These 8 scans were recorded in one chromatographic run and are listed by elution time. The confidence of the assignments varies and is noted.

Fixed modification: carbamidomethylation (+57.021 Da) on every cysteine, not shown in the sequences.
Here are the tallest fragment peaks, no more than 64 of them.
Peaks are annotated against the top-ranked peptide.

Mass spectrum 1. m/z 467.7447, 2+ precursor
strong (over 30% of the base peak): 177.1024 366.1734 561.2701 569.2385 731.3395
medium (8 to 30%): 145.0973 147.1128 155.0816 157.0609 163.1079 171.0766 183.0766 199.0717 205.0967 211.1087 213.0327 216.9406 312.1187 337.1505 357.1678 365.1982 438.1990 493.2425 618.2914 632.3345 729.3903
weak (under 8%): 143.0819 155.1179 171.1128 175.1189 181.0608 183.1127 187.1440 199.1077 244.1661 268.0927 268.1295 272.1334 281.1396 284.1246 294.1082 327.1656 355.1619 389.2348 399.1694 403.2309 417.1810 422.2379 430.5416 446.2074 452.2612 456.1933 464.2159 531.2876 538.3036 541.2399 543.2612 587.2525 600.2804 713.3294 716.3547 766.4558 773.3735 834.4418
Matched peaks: 177.1024 is a2, 365.1982 is y6^2+, 729.3903 is y6, 205.0967 is b2, 632.3345 is y5, 175.1189 is y1, 531.2876 is y4, 403.2309 is y3
Possible peptides: {"GFPTQVER via the M+1 peak": "75%"}

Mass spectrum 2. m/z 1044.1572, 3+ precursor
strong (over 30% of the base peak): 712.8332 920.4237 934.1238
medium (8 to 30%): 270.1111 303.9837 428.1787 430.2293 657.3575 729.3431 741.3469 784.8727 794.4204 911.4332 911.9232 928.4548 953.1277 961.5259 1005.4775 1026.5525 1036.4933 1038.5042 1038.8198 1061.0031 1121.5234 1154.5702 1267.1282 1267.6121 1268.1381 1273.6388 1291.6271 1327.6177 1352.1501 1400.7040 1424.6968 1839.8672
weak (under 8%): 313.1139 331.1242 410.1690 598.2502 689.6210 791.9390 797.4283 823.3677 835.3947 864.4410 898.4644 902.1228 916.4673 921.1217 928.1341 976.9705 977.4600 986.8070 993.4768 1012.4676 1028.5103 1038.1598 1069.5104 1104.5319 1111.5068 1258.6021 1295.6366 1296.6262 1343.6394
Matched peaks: 920.4237 is y19^2+, 712.8332 is y14^2+, 1291.6271 is b14, 729.3431 is y7, 430.2293 is y4, 1005.4775 is y21^2+, 1352.1501 is y28^2+, 741.3469 is y15^2+, 953.1277 is y30^3+, 1267.1282 is y26^2+, 1327.6177 is y13, 784.8727 is y16^2+, 1273.6388 is b14-H2O, 911.4332 is y19-H2O^2+, 1154.5702 is y24^2+, 911.9232 is y19-NH3^2+, 1121.5234 is b12, 1061.0031 is y22-NH3^2+, 1839.8672 is y19, 428.1787 is b5, 823.3677 is b9, 598.2502 is b7, 1069.5104 is y22^2+, 1028.5103 is y10, 313.1139 is b4-H2O, 993.4768 is b11, 1295.6366 is y27^2+, 1038.1598 is p-H2O^3+, 835.3947 is y17^2+, 410.1690 is b5-H2O, 331.1242 is b4, 986.8070 is y31^3+, 1343.6394 is y28-NH3^2+, 1258.6021 is y26-NH3^2+, 976.9705 is y20^2+
Possible peptides: {"GDTGPP(+15.99)GPQGLQGLP(+15.99)GTSGPP(+15.99)GENGKP(+15.99)GEP(+15.99)GP(+15.99)K": "75%"}

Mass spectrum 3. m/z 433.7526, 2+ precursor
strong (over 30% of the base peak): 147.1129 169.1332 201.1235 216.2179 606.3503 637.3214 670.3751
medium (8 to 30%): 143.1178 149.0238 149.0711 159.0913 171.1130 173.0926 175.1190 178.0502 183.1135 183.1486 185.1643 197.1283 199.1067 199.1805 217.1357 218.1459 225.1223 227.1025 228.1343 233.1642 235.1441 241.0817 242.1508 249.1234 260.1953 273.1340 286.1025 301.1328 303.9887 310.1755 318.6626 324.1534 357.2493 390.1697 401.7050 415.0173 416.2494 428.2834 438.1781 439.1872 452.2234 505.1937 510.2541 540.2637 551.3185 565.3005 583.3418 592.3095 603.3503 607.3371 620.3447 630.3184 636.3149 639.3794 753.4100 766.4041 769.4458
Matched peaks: 147.1129 is y1, 670.3751 is y6, 169.1332 is a2, 197.1283 is b2, 357.2493 is y3, 583.3418 is y5, 769.4458 is y7, 260.1953 is y2, 510.2541 is b5
Possible peptides: {"PVSPEPIK": "99%"}

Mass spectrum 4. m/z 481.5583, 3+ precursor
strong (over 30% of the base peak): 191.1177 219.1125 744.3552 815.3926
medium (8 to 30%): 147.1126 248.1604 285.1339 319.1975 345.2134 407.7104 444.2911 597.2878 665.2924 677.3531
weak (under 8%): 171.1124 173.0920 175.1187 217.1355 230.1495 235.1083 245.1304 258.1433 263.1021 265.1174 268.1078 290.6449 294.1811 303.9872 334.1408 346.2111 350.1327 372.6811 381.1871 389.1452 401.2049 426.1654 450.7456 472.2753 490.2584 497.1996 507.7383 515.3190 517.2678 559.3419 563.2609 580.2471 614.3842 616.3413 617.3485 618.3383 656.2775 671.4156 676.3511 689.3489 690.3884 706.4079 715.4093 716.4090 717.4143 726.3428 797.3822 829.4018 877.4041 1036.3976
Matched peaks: 147.1126 is y1, 665.2924 is y11^2+, 507.7383 is y8^2+, 294.1811 is y2, 877.4041 is y7, 656.2775 is y11-H2O^2+
Possible peptides: {"LN(+0.98)AEHDGTFYFK": "45%"}

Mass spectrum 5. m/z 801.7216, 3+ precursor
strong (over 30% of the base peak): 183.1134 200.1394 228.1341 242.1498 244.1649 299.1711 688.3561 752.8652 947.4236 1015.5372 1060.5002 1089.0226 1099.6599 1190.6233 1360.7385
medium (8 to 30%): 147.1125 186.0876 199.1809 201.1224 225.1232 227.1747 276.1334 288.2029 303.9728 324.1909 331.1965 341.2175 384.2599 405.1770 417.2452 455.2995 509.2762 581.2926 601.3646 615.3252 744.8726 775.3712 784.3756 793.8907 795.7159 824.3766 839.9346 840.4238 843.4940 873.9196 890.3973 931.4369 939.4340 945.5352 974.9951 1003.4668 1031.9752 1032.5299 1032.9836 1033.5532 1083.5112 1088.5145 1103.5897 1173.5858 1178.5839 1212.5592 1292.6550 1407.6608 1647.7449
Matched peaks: 947.4236 is y9, 200.1394 is a2, 299.1711 is int. LGQ, 228.1341 is b2, 1060.5002 is y10, 1089.0226 is y20^2+ isotope, 244.1649 is y2, 183.1134 is int. VT-H2O, 824.3766 is y15^2+, 873.9196 is y16^2+, 199.1809 is int. LL-CO, 795.7159 is p-H2O^3+, 1173.5858 is y11, 324.1909 is b3-NH3, 1212.5592 is b11-H2O, 939.4340 is y17^2+, 775.3712 is y7, 1088.5145 is y20^2+, 890.3973 is y8, 227.1747 is int. LL, 331.1965 is y3, 341.2175 is b3, 147.1125 is y1, 1647.7449 is y15, 1031.9752 is y19^2+, 1003.4668 is y18^2+, 186.0876 is int. GQ, 1083.5112 is b10-H2O, 840.4238 is b8-NH3, 581.2926 is y5, 201.1224 is int. VT, 509.2762 is b5-NH3
Possible peptides: {"QVLGQMVTDEELLGDGHSYSPK": "75%"}

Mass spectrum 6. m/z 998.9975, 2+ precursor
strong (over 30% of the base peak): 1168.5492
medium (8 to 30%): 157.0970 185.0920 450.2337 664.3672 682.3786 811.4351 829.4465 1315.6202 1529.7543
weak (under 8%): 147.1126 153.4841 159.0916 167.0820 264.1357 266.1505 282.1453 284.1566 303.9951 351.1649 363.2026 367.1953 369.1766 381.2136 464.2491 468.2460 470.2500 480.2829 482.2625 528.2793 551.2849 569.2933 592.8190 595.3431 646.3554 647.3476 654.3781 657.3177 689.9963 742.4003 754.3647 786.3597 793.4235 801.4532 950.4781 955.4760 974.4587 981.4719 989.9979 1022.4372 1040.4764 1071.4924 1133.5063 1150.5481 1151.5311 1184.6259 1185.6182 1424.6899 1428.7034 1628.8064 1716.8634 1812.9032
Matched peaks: 1168.5492 is y11, 1315.6202 is y12, 829.4465 is b8, 811.4351 is b8-H2O, 1529.7543 is y14, 450.2337 is b5-H2O, 157.0970 is a2, 664.3672 is b7-H2O, 682.3786 is b7, 185.0920 is b2, 955.4760 is y18^2+, 1428.7034 is y13, 1812.9032 is y17, 1071.4924 is y10, 468.2460 is b5, 381.2136 is int. PPSV, 551.2849 is b6-H2O, 1151.5311 is y11-NH3, 282.1453 is b3, 569.2933 is b6, 351.1649 is b4-H2O, 264.1357 is b3-H2O, 482.2625 is int. PPSVT, 1150.5481 is y11-H2O, 369.1766 is b4, 657.3177 is y6, 528.2793 is y5, 801.4532 is a8, 1628.8064 is y15, 786.3597 is y7, 654.3781 is a7, 595.3431 is int. PPSVTL, 989.9979 is p-H2O^2+, 147.1126 is y1, 167.0820 is b2-H2O
Possible peptides: {"SPPSVTLFPPSTEELN(-17.03)GNK": "35%", "SPPSVTLFPPSTEELNGN(-17.03)K": "35%"}

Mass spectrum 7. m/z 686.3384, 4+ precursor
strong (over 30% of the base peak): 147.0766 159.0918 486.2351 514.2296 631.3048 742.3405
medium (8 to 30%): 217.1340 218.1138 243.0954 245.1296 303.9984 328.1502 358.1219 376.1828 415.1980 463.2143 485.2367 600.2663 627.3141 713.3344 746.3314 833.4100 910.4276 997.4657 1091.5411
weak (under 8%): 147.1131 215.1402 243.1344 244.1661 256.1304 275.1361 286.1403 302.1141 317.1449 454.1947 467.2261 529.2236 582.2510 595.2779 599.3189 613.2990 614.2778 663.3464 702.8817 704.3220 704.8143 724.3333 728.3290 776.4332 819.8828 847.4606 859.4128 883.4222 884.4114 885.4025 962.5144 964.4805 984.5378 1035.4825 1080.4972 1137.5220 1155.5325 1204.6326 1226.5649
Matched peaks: 217.1340 is a2, 833.4100 is y22^3+, 245.1296 is b2, 1091.5411 is y9, 962.5144 is y8, 704.3220 is b13-H2O^2+, 704.8143 is b13-NH3^2+, 663.3464 is y5, 776.4332 is y6, 1204.6326 is y10, 847.4606 is y7, 1080.4972 is b10, 147.1131 is y1
Possible peptides: {"PFPINHGETSDETLLEDAIEVCKK": "90%"}

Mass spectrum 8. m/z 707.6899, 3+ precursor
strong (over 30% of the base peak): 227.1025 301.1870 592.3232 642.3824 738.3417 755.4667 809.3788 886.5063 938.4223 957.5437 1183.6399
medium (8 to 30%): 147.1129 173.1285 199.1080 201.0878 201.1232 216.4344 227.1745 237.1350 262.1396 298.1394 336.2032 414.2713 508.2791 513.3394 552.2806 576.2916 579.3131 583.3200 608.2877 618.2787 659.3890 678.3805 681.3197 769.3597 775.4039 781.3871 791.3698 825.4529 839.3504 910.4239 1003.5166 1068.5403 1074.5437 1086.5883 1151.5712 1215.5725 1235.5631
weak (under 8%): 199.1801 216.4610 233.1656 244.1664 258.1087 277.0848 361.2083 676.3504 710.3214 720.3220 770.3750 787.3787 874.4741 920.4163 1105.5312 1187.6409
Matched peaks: 938.4223 is b9, 592.3232 is y11^2+, 957.5437 is y9, 1183.6399 is y11, 755.4667 is y7, 809.3788 is b8, 886.5063 is y8, 227.1025 is int. EP, 642.3824 is y6, 301.1870 is y3, 738.3417 is b7, 298.1394 is int. AEP, 1086.5883 is y10, 199.1080 is int. EP-CO, 237.1350 is b2, 336.2032 is b3, 681.3197 is b6, 513.3394 is y5, 414.2713 is y4, 1235.5631 is b12, 583.3200 is y11-H2O^2+, 781.3871 is a8, 552.2806 is b5, 201.0878 is int. AE, 910.4239 is a9, 618.2787 is b12^2+, 791.3698 is b8-H2O, 147.1129 is y1, 920.4163 is b9-H2O, 244.1664 is y2, 258.1087 is int. EGA
Possible peptides: {"VHVSEEGAEPEAMLEVLGPK": "99%"}

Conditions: Derived from Bos taurus. Holstein bull calves were fed a high or moderate plane of nutrition for the first 12 weeks of life. Testes parenchyma proteomes were compared to see how early life nutrition affects testicular development. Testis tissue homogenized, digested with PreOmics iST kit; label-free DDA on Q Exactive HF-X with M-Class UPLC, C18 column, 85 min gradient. The sample: material: testes parenchyma. Enzyme used for proteolysis: trypsin. The peptide ions were fragmented by HCD.